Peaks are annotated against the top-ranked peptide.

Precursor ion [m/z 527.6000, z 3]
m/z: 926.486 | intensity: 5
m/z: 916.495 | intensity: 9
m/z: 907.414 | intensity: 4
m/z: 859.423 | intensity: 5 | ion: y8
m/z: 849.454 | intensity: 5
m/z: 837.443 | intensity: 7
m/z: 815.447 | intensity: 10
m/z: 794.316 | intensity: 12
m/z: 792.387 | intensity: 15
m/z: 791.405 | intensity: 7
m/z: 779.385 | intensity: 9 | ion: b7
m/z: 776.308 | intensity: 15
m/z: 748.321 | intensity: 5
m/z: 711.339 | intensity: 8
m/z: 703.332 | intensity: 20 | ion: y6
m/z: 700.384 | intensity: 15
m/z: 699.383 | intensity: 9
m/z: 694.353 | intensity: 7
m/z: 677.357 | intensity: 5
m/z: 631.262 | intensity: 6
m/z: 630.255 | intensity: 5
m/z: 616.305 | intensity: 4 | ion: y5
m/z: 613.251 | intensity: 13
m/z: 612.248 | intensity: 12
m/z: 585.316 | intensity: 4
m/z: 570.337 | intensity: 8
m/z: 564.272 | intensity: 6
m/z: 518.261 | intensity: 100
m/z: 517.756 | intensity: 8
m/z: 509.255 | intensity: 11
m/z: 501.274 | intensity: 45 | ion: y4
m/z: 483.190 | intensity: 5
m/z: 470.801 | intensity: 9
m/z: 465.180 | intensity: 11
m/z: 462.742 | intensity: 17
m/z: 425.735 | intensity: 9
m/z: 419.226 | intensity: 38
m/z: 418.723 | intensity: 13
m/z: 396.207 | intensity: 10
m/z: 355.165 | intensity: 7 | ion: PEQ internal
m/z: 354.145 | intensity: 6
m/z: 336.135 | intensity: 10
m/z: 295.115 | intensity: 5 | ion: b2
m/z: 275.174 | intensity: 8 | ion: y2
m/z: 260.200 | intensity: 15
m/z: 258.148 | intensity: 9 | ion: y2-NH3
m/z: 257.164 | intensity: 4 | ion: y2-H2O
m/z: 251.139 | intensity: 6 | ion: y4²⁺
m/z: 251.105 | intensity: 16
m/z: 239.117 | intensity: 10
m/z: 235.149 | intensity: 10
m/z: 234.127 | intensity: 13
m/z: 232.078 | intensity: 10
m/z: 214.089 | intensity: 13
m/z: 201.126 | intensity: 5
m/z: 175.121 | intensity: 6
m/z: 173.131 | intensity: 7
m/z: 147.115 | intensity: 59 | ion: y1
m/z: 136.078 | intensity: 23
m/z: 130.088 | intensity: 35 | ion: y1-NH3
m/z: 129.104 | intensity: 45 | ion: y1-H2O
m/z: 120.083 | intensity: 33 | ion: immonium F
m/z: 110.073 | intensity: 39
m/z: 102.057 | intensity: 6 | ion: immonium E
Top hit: FM(ox)DKLAGVSDPEQK, probability 0.99
Modified residues: oxidation on M2 | Error: +14.5 ppm | Cleavages seen: 8 of 13 | Source protein: GMP synthase [glutamine-hydrolyzing] (guaA, A0AAW9K3B7) | Protein positions: 290-303 | Measured neutral mass: 1579.778 Da
Probably mixed in: ESHEFYLK (2+, m/z 526.76): 260.20 is y2, 354.15 is b3, 483.19 is b4, 570.34 is y4, 630.26 is b5, 699.38 is y5

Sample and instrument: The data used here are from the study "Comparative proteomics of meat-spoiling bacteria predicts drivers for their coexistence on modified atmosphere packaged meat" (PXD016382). Sample details: material: bacterial cells; medium: meat simulation medium; time: exponential growth phase. Protease used: trypsin. Mass spectrometer: Q Exactive HF-X. Fragmentation method: HCD.